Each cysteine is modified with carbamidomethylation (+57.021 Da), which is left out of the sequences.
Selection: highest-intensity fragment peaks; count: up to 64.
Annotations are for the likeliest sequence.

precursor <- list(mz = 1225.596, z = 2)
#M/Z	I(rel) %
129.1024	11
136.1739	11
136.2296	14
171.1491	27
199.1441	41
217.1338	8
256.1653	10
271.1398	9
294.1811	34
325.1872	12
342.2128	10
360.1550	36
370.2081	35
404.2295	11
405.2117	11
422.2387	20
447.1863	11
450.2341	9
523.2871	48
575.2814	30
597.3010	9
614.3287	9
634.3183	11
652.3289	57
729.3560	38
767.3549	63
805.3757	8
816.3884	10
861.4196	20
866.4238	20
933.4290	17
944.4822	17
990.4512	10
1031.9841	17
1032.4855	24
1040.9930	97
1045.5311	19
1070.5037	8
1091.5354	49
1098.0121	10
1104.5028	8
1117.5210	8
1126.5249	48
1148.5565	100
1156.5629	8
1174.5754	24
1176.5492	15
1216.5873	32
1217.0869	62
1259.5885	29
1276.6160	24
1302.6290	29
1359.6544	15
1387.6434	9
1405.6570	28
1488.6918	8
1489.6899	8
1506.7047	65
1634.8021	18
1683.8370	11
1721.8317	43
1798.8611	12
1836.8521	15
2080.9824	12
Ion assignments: 129.1024: y1-18; 171.1491: a2; 199.1441: b2; 256.1653: b3; 271.1398: internal-VGN; 294.1811: y2; 325.1872: internal-PQV; 342.2128: a4; 360.1550: internal-PFD; 370.2081: b4; 404.2295: y3-18; 405.2117: y3-17; 422.2387: y3; 447.1863: internal-PFDS; 450.2341: b5-17; 523.2871: y4; 575.2814: internal-PFDSK; 597.3010: b6-17; 614.3287: b6; 634.3183: y5-18; 652.3289: y5; 729.3560: b7; 767.3549: y6; 816.3884: b8; 861.4196: y15^2; 866.4238: y7; 944.4822: b9; 1031.9841: y18-18^2; 1032.4855: y18-17^2; 1040.9930: y18^2; 1045.5311: b10; 1070.5037: b20-17^2; 1091.5354: y9; 1098.0121: y19^2; 1117.5210: y20-18^2; 1126.5249: y20^2; 1148.5565: y10; 1156.5629: b11-18; 1174.5754: b11; 1216.5873: parent-18^2; 1217.0869: parent-17^2; 1259.5885: y11-17; 1276.6160: y11; 1302.6290: b12; 1359.6544: b13; 1387.6434: y12-18; 1405.6570: y12; 1488.6918: y13-18; 1489.6899: y13-17; 1506.7047: y13; 1634.8021: y14; 1683.8370: b16; 1721.8317: y15; 1798.8611: b17; 1836.8521: y16; 2080.9824: y18
ID: VVGNPFDSKTEQGPQVDETQFK (0.99)
Chemical formula: C107H164N28O38
Backbone bonds with an ion: 17 of 21
From protein: Aldehyde dehydrogenase, mitochondrial (ALDH2, P05091)
Position in protein: 347-368
Organism: Homo sapiens
Measured neutral mass: 2449.177 Da

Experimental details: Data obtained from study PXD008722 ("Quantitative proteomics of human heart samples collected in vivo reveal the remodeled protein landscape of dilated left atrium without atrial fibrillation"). The biological material was derived from Homo sapiens. Proteolysis: trypsin. Instrument used: Q Exactive. Fragmentation used: HCD.